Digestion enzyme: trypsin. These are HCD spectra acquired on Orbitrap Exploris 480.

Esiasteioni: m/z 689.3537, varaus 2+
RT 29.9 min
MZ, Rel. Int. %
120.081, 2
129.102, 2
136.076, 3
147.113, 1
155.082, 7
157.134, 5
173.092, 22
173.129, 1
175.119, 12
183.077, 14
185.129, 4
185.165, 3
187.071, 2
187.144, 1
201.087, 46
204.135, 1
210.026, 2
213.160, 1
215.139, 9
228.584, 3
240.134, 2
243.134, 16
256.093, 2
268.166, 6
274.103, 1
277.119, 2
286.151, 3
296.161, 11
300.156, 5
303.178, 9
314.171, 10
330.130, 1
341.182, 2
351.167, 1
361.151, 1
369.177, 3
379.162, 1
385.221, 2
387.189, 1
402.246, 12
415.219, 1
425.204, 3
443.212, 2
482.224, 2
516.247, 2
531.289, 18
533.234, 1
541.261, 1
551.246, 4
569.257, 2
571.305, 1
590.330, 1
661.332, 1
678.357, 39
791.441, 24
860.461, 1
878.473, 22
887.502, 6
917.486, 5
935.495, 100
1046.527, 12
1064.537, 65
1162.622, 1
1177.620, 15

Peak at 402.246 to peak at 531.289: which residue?
The peaks are 129.043 apart, matching glutamate (E) with residue mass 129.043.

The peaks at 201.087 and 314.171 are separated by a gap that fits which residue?
The gap is 113.084, which matches leucine or isoleucine (L/I), residue mass 113.084.

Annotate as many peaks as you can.
175.119 y1 +R
303.178 y2 +Q
402.246 y3 +V
531.289 y4 +E
678.357 y5 +F
791.441 y6 +L
878.473 y7 +S
935.495 y8 +G
1064.537 y9 +E
1177.620 y10 +L
201.087 b2 +EA
314.171 b3 +L
443.212 b4 +E
286.151 y2-NH3
385.221 y3-NH3
661.332 y5-NH3
860.461 y7-H2O
917.486 y8-H2O
1046.527 y9-H2O
183.077 b2-H2O
296.161 b3-H2O
425.204 b4-H2O
482.224 b5-H2O
569.257 b6-H2O
173.092 a2
415.219 a4
157.134 internal AL-CO
185.129 internal AL
187.071 internal EG
215.139 internal LE-CO
243.134 internal LE
256.093 internal EGS-H2O
274.103 internal EGS
277.119 internal FE
300.156 internal LEG
387.189 internal LEGS
120.081 imm F

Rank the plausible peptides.
EALEGSLFEVQR (99%)